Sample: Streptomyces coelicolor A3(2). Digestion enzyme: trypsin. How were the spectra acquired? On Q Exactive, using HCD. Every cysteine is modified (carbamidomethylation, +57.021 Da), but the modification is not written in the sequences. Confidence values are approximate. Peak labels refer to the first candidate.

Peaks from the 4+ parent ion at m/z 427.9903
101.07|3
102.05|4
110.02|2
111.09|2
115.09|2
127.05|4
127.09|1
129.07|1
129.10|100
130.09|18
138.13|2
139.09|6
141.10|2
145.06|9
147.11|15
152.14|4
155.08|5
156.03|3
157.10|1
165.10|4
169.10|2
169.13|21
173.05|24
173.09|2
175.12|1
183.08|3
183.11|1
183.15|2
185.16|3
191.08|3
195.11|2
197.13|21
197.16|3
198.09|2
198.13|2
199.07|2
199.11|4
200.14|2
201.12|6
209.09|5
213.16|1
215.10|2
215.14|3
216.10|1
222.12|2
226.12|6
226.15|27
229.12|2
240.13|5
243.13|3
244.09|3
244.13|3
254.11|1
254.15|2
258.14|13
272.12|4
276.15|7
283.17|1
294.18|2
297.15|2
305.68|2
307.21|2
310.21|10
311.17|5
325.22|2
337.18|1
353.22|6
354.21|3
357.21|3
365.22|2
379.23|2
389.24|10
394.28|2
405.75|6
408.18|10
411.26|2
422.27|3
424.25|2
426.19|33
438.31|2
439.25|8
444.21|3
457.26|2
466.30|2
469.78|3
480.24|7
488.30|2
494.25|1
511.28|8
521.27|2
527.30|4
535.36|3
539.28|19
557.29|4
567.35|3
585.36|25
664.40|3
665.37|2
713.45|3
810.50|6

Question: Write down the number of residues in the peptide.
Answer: A total of 16 residues.

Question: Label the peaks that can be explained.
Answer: 147.11 y1 +K; 276.15 y2 +E; 389.24 y3 +L; 488.30 y4 +V; 585.36 y5 +P; 713.45 y6 +K; 810.50 y7 +P; 405.75 y7(2+); 469.78 y9(2+) +GA; 527.30 y10(2+) +D; 444.21 b4; 557.29 b5 +L; 129.10 y1-H2O; 130.09 y1-NH3; 258.14 y2-H2O; 567.35 y5-H2O; 183.08 b2-H2O; 311.17 b3-H2O; 426.19 b4-H2O; 539.28 b5-H2O; 102.05 a1; 173.09 a2; 226.12 GAP internal; 244.09 DGA internal; 272.12 VDG internal; 310.21 PVL internal; 325.22 KPV internal; 354.21 GAPK internal; 357.21 KDL internal; 422.27 PKPV internal; 438.31 KPVL internal; 439.25 PVLE internal; 535.36 PKPVL internal; 664.40 PKPVLE internal

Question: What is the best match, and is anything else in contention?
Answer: EAKDLVDGAPKPVLEK (0.99)